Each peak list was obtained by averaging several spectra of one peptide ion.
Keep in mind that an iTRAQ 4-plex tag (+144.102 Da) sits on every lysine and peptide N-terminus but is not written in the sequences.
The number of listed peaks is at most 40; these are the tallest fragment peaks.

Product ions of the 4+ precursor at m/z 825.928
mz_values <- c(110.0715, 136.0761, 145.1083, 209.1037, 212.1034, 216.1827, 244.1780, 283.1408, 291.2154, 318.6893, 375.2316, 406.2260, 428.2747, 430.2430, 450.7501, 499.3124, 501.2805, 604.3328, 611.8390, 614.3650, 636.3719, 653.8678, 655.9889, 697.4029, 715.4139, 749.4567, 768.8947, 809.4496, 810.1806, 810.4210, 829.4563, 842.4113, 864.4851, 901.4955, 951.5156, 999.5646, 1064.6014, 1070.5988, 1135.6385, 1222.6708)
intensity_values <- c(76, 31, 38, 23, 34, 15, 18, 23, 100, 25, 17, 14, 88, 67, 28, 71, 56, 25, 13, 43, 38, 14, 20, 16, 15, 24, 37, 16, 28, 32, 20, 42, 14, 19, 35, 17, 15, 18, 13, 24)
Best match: VADALTNAVAHVDDM[Oxidation]PNALSALSDLHAHK (secure)
Chemical formula: C136[13C]6H230N40[15N]2O46S
Monoisotopic mass: 3299.6812 Da
Matched intensity: 86%
Bonds covered: 22 of 28
Order not shown by the fragments: A2-D3, A8-V9, P16-L19
Fragment matches: 291.2154 [y1], 428.2747 [y2], 499.3124 [y3], 636.3719 [y4], 318.6893 [y4^2], 749.4567 [y5], 375.2316 [y5^2], 864.4851 [y6], 951.5156 [y7], 1064.6014 [y8], 1135.6385 [y9], 1222.6708 [y10], 611.8390 [y10^2], 809.4496 [y14^2], 244.1780 [b1], 430.2430 [b3], 501.2805 [b4], 614.3650 [b5], 715.4139 [b6], 829.4563 [b7], 999.5646 [b9], 1070.5988 [b10], 604.3328 [b11^2], 653.8678 [b12^2], 768.8947 [b14^2], 842.4113 [b15^2], 697.4029 [b6-H2O], 216.1827 [a1], 209.1037 [internal AH], 212.1034 [internal PN], 283.1408 [internal PNA], 110.0715 [immonium H], 145.1083 [intact tag]

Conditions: The sample material stems from Plasmodium falciparum. Ions fragmented via HCD.